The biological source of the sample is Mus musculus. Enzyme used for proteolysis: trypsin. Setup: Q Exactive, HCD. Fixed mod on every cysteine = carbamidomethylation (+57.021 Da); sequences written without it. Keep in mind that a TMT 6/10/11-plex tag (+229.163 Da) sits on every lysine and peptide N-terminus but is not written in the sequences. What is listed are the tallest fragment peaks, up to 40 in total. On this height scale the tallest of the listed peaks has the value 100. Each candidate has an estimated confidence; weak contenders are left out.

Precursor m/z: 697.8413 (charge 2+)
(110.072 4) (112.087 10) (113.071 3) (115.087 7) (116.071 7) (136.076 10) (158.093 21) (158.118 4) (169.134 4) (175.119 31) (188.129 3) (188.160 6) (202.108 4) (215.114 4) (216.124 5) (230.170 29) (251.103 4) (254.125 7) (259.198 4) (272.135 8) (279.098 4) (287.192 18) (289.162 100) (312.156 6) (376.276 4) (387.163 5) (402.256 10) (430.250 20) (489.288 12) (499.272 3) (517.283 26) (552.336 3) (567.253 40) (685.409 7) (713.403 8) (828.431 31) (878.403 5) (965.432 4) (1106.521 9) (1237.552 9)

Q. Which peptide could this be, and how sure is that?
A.
1. GE[Methyl]SPVDYDGGR (90%)

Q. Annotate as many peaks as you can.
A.
289.162: y3
567.253: y5
828.431: b6
175.119: y1
230.170: tag ion
517.283: b3
158.093: y1-NH3
430.250: b2
287.192: b1
489.288: a3
402.256: a2
112.087: Imm-R-NH3
136.076: Imm-Y
1106.521: b8
272.135: y3-NH3
713.403: b5
685.409: a5
312.156: internal PVD
878.403: y8
387.163: y4-NH3
215.114: y2-NH3
259.198: a1
279.098: internal DY
251.103: internal DY-CO
965.432: y9
499.272: b3-H2O